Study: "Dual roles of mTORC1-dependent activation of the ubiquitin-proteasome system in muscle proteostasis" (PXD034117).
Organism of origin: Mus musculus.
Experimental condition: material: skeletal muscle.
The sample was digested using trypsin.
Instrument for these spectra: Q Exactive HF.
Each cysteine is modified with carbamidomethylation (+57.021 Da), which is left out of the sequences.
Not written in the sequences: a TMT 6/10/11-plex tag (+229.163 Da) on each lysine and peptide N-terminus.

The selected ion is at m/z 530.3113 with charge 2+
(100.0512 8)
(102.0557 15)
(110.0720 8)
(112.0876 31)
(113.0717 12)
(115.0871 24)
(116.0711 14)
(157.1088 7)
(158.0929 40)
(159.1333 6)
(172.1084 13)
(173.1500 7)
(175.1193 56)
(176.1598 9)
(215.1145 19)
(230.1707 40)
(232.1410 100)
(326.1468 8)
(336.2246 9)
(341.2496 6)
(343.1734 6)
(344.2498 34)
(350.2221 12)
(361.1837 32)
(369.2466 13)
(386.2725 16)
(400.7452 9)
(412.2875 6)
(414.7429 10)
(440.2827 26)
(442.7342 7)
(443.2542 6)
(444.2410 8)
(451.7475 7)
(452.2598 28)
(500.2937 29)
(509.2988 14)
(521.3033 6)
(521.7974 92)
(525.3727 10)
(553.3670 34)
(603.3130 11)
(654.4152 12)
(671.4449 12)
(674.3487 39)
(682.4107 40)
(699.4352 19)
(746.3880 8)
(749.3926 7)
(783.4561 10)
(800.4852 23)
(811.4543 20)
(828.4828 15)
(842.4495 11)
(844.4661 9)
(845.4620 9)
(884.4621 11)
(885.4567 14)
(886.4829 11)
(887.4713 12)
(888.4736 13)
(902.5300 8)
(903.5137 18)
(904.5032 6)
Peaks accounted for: y1 +R at 175.1193, y2 +G at 232.1410, y3 +E at 361.1837, y5 +LE at 603.3130, y6 +A at 674.3487, b1 +R at 386.2725, b4 +ALE at 699.4352, b4²⁺ at 350.2221, b5 +E at 828.4828, b5²⁺ at 414.7429, b6²⁺ +G at 443.2542, y1-H2O at 157.1088, y1-NH3 at 158.0929, y2-NH3 at 215.1145, y3-H2O at 343.1734, b2-NH3 at 440.2827, b3-NH3 at 553.3670, b4-NH3 at 682.4107, b5-NH3 at 811.4543, a4 at 671.4449, a5 at 800.4852, prec-H2O²⁺ at 521.3033, prec-NH3²⁺ at 521.7974, imm(E) at 102.0557, imm(R-NH3) at 112.0876, tag ion at 230.1707
Candidate sequences:
1) RALEEGR | good
Modified residues: only the fixed ones
Formula: C41[13C]4H79N14[15N]O14
Calculated monoisotopic mass: 1058.6035 Da
Precursor mass error: +4.2 ppm
Intensity explained: 62%
Backbone bonds with an ion: 5 of 6
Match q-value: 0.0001
Observed mass: 1058.608 Da